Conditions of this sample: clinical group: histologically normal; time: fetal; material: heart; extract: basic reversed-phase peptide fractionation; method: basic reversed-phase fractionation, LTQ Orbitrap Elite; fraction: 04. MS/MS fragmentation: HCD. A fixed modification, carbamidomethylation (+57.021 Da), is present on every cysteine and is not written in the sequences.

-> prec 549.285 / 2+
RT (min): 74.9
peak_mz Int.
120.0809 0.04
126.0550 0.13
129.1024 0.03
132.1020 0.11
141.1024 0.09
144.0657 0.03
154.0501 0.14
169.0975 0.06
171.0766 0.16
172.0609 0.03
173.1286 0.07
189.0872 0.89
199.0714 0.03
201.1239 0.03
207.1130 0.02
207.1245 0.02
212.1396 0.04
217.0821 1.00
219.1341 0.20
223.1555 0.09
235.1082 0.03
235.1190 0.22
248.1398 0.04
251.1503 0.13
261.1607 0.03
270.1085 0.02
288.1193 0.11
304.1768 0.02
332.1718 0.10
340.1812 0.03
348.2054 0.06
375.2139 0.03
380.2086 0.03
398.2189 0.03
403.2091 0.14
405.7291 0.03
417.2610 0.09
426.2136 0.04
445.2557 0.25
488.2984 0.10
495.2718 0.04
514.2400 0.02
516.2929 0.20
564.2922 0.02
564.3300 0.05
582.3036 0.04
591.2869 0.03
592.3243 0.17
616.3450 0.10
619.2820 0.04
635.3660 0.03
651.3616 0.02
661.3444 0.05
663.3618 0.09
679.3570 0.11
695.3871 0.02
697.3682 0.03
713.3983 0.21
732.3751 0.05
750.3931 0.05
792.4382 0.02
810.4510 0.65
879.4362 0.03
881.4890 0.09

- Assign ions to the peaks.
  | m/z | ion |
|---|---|
| 132.10 | y1 |
| 219.13 | y2 |
| 616.35 | y5 |
| 713.40 | y6 |
| 810.45 | y7 |
| 405.73 | y7²⁺ |
| 881.49 | y8 |
| 217.08 | b2 |
| 288.12 | b3 |
| 619.28 | b6 |
| 732.38 | b7 |
| 879.44 | b8 |
| 201.12 | y2-H2O |
| 695.39 | y6-H2O |
| 792.44 | y7-H2O |
| 199.07 | b2-H2O |
| 270.11 | b3-H2O |
| 189.09 | a2 |
| 591.29 | a6 |
| 141.10 | int. AP-CO |
| 169.10 | int. AP |
| 207.11 | int. FS-CO |
| 207.12 | int. PH-CO |
| 223.16 | int. HI-CO |
| 235.11 | int. FS |
| 235.12 | int. PH |
| 251.15 | int. HI |
| 261.16 | int. IF |
| 332.17 | int. PPH |
| 348.21 | int. PHI |
| 398.22 | int. HIF |
| 403.21 | int. APPH |
| 445.26 | int. PPHI |
| 495.27 | int. PHIF |
| 582.30 | int. PHIFS |
| 592.32 | int. PPHIF |
| 679.36 | int. PPHIFS |
| 120.08 | imm F |

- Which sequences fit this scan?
  SEAPPHIFSI - 99%